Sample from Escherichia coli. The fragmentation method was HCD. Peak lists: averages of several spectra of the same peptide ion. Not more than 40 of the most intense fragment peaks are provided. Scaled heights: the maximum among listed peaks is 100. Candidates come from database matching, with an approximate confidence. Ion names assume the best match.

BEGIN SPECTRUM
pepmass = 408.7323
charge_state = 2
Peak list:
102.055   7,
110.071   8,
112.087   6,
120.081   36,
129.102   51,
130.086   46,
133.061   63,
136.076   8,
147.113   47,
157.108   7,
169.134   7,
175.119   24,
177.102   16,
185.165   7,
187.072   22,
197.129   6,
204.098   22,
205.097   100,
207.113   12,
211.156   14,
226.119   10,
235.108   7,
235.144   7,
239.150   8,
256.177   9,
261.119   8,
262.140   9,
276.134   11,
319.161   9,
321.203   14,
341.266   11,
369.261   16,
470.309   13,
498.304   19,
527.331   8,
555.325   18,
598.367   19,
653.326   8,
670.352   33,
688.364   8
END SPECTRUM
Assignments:
| m/z | ion |
|---|---|
| 102.06 | imm. E |
| 112.09 | imm. R-NH3 |
| 129.10 | y1-H2O+ |
| 130.09 | y1-NH3+ |
| 147.11 | y1+ |
| 239.15 | b2-NH3+ |
| 256.18 | b2+ |
| 262.14 | y2+ |
| 319.16 | y3+ |
| 341.27 | a3+ |
| 369.26 | b3+ |
| 470.31 | a4+ |
| 498.30 | b4+ |
| 527.33 | a5+ |
| 555.33 | b5+ |
| 653.33 | b6-NH3+ |
| 670.35 | b6+ |
Best hit: RVIEGDK
Probability correct: 0.99
Modified residues: none
Elemental formula: C34H61N11O12
Intensity explained: 42%
Bond coverage: 5 of 6
Protein: Phosphate-specific transport system accessory protein PhoU (phoU, P0A9K7)
Position in protein: 53-59
Organism: Escherichia coli
Order not shown by the fragments: R1-V2